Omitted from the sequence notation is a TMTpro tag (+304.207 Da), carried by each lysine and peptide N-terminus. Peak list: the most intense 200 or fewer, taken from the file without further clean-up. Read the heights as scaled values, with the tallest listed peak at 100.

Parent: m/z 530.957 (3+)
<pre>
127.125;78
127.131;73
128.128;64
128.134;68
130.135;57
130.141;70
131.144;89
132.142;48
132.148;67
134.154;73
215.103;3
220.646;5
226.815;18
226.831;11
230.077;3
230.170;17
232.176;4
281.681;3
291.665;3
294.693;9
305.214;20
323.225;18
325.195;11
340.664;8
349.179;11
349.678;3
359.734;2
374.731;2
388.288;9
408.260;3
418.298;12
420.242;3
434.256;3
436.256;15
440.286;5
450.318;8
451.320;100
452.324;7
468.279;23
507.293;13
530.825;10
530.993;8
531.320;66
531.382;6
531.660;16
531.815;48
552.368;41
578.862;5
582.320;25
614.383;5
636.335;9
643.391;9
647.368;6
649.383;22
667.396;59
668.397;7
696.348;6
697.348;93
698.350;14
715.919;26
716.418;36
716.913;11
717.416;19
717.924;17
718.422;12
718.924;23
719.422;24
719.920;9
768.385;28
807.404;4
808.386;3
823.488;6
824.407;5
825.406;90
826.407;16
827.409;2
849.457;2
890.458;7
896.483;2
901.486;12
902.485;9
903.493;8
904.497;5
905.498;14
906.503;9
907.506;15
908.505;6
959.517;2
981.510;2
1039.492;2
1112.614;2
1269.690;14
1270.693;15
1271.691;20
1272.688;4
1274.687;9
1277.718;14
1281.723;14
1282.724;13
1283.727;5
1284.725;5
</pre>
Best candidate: YNDAGVDTK (near certain)
Modifications: only the fixed ones; Chemical formula: C57[13C]14H113N13[15N]4O23; Observed mass: 1589.849 Da; Residues the ladder does not order: none
Ions assigned:
tag reporter	127.125
tag reporter	127.131
tag reporter	128.128
tag reporter	128.134
tag reporter	130.135
tag reporter	130.141
tag reporter	131.144
tag reporter	132.142
tag reporter	132.148
tag reporter	134.154
internal VD	215.103
internal ND	230.077
tag ion	305.214
y3-H2O(2+)	325.195
y4-H2O(2+)	374.731
a1	440.286
y1	451.320
y1 13C	452.324
b1	468.279
y2	552.368
b2	582.320
y3-H2O	649.383
y3	667.396
y3 13C	668.397
b3	697.348
b3 13C	698.350
b4	768.385
b5-NH3	808.386
y5	823.488
b5	825.406
b5 13C	826.407
b5 13C2	827.409

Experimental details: Digested with trypsin. Instrument: Orbitrap Fusion Lumos.